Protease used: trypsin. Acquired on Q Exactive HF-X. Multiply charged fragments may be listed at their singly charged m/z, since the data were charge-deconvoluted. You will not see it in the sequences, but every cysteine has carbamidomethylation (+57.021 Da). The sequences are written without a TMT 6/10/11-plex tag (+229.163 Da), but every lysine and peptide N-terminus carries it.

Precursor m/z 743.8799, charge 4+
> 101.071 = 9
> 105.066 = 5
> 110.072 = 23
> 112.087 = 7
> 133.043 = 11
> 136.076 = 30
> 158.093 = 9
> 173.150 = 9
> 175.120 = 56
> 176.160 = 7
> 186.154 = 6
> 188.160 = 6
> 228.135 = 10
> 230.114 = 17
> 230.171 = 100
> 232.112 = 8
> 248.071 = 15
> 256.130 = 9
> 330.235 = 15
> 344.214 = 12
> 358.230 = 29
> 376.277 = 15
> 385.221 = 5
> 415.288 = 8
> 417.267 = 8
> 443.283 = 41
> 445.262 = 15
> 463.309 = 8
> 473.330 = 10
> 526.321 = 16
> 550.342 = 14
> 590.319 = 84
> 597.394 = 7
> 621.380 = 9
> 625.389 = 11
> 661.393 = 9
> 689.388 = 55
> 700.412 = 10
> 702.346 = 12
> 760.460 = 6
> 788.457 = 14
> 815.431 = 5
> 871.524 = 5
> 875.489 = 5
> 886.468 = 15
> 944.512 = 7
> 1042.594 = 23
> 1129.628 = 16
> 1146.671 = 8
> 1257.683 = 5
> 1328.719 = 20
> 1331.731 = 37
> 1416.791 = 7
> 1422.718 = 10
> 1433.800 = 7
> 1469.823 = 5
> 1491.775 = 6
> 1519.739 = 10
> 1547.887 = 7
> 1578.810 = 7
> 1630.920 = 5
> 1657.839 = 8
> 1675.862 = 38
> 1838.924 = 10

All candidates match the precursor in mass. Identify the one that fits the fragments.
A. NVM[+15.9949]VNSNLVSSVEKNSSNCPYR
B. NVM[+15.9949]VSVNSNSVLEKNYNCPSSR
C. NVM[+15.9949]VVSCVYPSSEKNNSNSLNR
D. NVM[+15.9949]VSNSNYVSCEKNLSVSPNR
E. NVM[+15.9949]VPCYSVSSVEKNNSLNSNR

Answer: C
b and y ions with a match: 5 for A, 6 for B, 11 for C, 6 for D and 5 for E.

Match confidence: near certain, 99%
Peak annotations:
  112.087 Imm-R-NH3
  133.043 Imm-C(cam)
  136.076 Imm-Y
  158.093 y1-NH3
  175.120 y1
  230.171 intact tag
  344.214 b1
  385.221 y3-NH3
  415.288 a2
  443.283 b2
  526.321 b3-CH4SO
  590.319 b3
  625.389 b4-CH4SO
  661.393 a4
  689.388 b4
  760.460 a5
  788.457 b5
  875.489 b6
  1257.683 y9-H2O
  1491.775 y11
  1578.810 y12
  1657.839 y13-H2O
  1675.862 y13
  1838.924 y14